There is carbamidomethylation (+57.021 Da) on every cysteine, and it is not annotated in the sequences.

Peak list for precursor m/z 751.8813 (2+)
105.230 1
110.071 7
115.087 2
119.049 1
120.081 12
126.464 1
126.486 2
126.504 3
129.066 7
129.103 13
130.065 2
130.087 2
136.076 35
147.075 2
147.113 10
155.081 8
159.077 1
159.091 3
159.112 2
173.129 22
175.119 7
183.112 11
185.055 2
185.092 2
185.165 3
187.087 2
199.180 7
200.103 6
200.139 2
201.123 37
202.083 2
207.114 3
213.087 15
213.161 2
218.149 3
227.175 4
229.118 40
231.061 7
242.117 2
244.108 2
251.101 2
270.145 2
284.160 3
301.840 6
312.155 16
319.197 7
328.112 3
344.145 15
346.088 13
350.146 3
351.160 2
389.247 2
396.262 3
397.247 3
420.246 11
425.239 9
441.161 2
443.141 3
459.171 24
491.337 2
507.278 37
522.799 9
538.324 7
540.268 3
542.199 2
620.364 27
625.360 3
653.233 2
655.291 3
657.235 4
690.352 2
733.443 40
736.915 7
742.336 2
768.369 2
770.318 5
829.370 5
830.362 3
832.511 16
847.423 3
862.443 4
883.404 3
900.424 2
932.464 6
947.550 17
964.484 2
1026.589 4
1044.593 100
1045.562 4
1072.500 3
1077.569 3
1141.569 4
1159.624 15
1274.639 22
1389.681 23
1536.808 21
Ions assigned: 147.113 -> y1, 218.149 -> y2, 319.197 -> y3, 420.246 -> y4, 507.278 -> y5, 620.364 -> y6, 733.443 -> y7, 832.511 -> y8, 947.550 -> y9, 1044.593 -> y10, 522.799 -> y10²⁺, 1159.624 -> y11, 1274.639 -> y12, 1389.681 -> y13, 229.118 -> b2, 344.145 -> b3, 459.171 -> b4, 770.318 -> b7, 883.404 -> b8, 129.103 -> y1-H2O, 130.087 -> y1-NH3, 200.139 -> y2-H2O, 1026.589 -> y10-H2O, 441.161 -> b4-H2O, 653.233 -> b6-H2O, 201.123 -> a2, 185.092 -> int DP-CO, 185.165 -> int VL-CO, 199.180 -> int LL-CO, 213.087 -> int DP, 213.161 -> int VL, 227.175 -> int LL, 231.061 -> int DD, 312.155 -> int PDV, 328.112 -> int DDP, 346.088 -> int DDD, 425.239 -> int PDVL, 443.141 -> int DDDP, 538.324 -> int PDVLL
Rank 1: IDDDPDVLLSTTAK
Match confidence: almost certain, 99%
Mods: none | Monoisotopic mass: 1501.7512 Da | Intensity explained: 69% | Bond coverage: 13 of 13 | Source protein: GP-PDE domain-containing protein (SMACR_06553, A0A8S8ZZJ5) | Position in protein: 154-167 | Organism: Sordaria macrospora | Precursor neutral mass: 1501.748 Da | Order not shown by the fragments: none

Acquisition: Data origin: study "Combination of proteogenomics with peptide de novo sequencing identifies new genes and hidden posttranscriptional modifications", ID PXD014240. The sample was obtained from Sordaria macrospora. Experimental condition: strain: R19027 (wild type); genotype: wild type; genome: PRJNA391581; material: mycelium; time: 7 days; medium: BMM liquid medium; method: trypsin digestion, pH 8. The peptides result from digestion with trypsin.